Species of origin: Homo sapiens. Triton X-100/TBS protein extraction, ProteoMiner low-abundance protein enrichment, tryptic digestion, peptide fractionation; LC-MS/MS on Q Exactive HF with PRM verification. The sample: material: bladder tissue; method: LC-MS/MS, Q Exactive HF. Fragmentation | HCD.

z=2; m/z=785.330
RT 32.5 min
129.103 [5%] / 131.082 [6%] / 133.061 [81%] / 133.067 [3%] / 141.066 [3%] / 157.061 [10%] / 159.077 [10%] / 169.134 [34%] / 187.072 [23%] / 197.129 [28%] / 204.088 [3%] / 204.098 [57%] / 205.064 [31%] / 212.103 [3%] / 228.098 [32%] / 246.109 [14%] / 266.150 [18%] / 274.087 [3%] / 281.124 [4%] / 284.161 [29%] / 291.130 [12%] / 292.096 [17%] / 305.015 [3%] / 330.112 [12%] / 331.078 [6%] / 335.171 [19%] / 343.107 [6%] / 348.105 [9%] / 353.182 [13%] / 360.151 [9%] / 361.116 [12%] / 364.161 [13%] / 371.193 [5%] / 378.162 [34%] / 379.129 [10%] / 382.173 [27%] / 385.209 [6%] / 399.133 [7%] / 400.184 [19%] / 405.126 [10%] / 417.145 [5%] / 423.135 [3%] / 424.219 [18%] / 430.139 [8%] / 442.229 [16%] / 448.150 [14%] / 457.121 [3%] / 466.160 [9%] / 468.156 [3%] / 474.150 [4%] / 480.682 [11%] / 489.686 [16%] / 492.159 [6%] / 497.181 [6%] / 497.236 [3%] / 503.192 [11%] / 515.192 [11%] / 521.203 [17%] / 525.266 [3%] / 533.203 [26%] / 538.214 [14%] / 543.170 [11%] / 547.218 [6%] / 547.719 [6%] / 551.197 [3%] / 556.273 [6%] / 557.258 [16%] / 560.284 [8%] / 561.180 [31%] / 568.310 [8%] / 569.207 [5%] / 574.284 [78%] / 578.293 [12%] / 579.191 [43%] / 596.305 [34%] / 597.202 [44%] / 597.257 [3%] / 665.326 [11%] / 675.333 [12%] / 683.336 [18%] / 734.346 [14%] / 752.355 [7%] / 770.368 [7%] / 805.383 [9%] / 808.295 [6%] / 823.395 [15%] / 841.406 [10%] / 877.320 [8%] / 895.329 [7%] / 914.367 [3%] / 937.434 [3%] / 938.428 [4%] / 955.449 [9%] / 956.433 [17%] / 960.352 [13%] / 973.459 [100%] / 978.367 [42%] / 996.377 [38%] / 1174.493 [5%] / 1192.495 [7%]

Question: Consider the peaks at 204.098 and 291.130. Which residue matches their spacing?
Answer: Observed difference: 87.032. Matching residue: serine (S). Residue mass: 87.032.

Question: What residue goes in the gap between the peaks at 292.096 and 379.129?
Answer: Gap: 87.033 | Match: serine (S) | Residue mass: 87.032

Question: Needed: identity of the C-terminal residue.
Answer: Asparagine, N.

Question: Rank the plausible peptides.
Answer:
- M(ox)GSSSMPGGSTPVSSAN, probability 0.99

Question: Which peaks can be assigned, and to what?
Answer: y1 at 133.061, y2 at 204.098, y3 at 291.130, y4 at 378.162, y6 at 574.284, y7 at 675.333, y11 at 973.459, b2 at 205.064, b3 at 292.096, b4 at 379.129, b5 at 466.160, b6 at 597.202, b9 at 808.295, b10 at 895.329, b11 at 996.377, b13 at 1192.495, y2-NH3 at 187.072, y4-H2O at 360.151, y6-H2O at 556.273, y6-NH3 at 557.258, y11-H2O at 955.449, y11-NH3 at 956.433, b2-CH4SO at 141.066, b3-CH4SO at 228.098, b3-H2O at 274.087, b4-H2O at 361.116, b5-H2O at 448.150, b6-CH4SO at 533.203, b6-H2O at 579.191, b10-H2O at 877.320, b11-H2O at 978.367, b13-H2O at 1174.493, a6 at 569.207, internal-SA-CO at 131.082, internal-SA at 159.077, internal-PV-CO at 169.134, internal-PV at 197.129, internal-PGG at 212.103, internal-GST at 246.109, internal-PVS-H2O at 266.150, internal-PVS at 284.161, internal-PVSS at 371.193, internal-STPV at 385.209, internal-PGGST at 400.184, internal-PVSSA at 442.229, internal-PGGSTP at 497.236